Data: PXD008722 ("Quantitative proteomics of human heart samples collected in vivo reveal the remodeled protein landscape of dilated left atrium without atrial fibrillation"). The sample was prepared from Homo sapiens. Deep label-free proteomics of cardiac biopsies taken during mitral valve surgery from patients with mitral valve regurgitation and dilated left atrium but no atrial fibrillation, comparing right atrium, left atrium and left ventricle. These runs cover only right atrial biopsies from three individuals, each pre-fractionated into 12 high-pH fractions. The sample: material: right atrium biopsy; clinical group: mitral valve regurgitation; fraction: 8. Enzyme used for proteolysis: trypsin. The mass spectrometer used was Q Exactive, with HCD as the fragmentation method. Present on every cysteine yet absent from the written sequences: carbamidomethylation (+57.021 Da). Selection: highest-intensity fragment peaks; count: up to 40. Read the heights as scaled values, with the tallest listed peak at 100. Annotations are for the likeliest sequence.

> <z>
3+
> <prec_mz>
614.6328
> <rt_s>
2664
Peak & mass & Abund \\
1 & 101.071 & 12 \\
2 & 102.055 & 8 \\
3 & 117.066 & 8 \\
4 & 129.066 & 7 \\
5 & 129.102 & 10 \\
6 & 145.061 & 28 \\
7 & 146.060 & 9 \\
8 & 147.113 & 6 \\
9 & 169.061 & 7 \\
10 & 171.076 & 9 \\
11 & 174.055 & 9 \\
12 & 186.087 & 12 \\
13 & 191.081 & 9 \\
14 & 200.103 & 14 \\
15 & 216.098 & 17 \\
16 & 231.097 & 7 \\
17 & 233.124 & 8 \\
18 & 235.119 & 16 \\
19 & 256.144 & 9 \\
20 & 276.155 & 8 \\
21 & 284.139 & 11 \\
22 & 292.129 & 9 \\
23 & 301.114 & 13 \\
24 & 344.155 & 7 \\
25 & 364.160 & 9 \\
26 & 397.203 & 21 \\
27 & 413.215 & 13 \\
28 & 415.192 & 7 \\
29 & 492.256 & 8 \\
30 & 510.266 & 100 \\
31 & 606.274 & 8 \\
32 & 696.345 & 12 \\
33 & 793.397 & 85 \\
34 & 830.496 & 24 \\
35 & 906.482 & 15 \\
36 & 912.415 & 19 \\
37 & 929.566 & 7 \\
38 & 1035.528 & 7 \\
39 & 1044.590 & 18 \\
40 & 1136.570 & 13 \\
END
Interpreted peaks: y4 = 510.27, y6 = 793.40, b2 = 145.06, y6 2+ = 397.20, b3 = 216.10, int PH = 235.12, y7 = 906.48, int AQ = 200.10, y9 = 1136.57, y3 = 413.22, Imm-Q = 101.07, y5 = 696.35, int PW = 284.14, y1-H2O = 129.10, int PHE = 364.16, int PW-CO = 256.14, int TW(kyn) = 292.13, Imm-E = 102.06, a2 = 117.07, y2 = 276.16, y4-H2O = 492.26, b4 = 344.16, y8 = 1035.53, b5 = 415.19, int TE = 231.10, int GA = 129.07, y1 = 147.11
Assignment: SGAQATW(kyn)TELPWPHEK
Conf.: very likely
Precursor mass error: +1.2 ppm; Matched intensity: 76%; Backbone bonds with an ion: 13 of 15; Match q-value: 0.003; Protein: Hemopexin (HPX, P02790); Protein positions: 387-402; Order not shown by the fragments: S1-G2, T6-W7